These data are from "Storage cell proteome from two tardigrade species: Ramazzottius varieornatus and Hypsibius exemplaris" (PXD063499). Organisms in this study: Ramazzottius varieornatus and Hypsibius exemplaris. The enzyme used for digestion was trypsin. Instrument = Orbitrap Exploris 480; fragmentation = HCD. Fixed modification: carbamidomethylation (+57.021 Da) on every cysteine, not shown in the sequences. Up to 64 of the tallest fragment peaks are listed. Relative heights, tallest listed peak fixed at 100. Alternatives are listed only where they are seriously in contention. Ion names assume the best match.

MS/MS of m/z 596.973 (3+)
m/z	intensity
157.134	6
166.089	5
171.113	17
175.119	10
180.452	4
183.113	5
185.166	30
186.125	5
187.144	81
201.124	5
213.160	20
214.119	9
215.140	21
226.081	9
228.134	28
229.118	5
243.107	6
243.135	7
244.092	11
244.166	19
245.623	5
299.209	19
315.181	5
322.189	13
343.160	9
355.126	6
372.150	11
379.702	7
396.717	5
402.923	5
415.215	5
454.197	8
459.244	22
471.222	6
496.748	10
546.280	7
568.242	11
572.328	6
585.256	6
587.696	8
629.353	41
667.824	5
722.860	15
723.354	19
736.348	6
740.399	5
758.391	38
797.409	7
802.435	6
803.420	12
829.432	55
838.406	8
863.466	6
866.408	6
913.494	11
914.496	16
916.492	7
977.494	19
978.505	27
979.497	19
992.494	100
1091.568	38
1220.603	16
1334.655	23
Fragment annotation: 175.119 is y1 +R | 322.189 is y2 +F | 459.244 is y3 +H | 572.328 is y4 +L | 629.353 is y5 +G | 315.181 is y5++ | 758.391 is y6 +E | 379.702 is y6++ | 829.432 is y7 +A | 415.215 is y7++ | 992.494 is y8 +Y | 496.748 is y8++ | 1091.568 is y9 +V | 546.280 is y9++ | 1220.603 is y10 +E | 1334.655 is y11 +N | 667.824 is y11++ | 838.406 is y15++ | 171.113 is b2 +IG | 228.134 is b3 +G | 797.409 is b8 | 722.860 is y12-H2O++ | 723.354 is y12-NH3++ | 201.124 is internal-EV-CO | 214.119 is internal-GGV | 226.081 is internal-NE-H2O | 229.118 is internal-EV | 243.107 is internal-QN | 244.092 is internal-NE | 343.160 is internal-NEV | 372.150 is internal-QNE | 471.222 is internal-VQNE
Suggested sequence: IGGVQNEVYAEGLHFR, 65% / LGGVQNEVYAEGLHFR, 30%
Neutral mass: 1787.897 Da